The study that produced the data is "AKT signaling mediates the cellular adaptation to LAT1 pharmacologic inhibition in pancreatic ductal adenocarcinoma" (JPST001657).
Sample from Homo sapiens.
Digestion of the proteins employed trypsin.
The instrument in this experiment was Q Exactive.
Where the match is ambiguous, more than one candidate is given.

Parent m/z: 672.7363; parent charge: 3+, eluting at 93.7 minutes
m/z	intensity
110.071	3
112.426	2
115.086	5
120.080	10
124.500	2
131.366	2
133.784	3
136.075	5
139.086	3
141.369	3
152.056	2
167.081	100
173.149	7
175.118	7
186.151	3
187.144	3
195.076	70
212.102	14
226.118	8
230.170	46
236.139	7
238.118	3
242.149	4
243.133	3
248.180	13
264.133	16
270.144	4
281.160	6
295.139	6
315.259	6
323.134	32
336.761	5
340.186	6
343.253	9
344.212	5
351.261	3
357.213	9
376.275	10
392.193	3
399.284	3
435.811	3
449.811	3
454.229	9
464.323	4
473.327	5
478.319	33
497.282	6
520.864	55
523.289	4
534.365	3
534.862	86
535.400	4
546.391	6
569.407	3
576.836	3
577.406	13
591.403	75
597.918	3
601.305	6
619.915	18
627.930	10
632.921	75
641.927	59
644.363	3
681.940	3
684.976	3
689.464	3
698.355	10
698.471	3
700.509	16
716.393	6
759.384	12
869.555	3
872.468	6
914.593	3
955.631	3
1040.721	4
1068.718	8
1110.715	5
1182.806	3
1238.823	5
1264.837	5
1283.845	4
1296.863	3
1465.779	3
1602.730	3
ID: (+229.16)-IK(+229.16)PTGLLTIPS(+79.97)PQI (favoured); (+229.16)-IK(+229.16)PTGLLT(+79.97)IPSPQI (outside chance)
The site of the modification is ambiguous.
Observed mass: 2015.187 Da
Peak identities under the best match: {"intact tag": 230.170, "y2-H2O": 242.149, "y2-NH3": 243.133, "a1": 315.259, "y3-NH3": 340.186, "b1": 343.253, "y3": 357.213, "b3²⁺": 399.284, "b4²⁺": 449.811, "b5²⁺": 478.319, "y5-H3PO4": 523.289, "b6²⁺": 534.862, "b7²⁺": 591.403, "b8-H2O²⁺": 632.921, "b8²⁺": 641.927, "b9-H2O²⁺": 689.464, "b9²⁺": 698.471, "b2": 700.509, "b5": 955.631, "a6": 1040.721, "b6": 1068.718, "b8-H2O": 1264.837}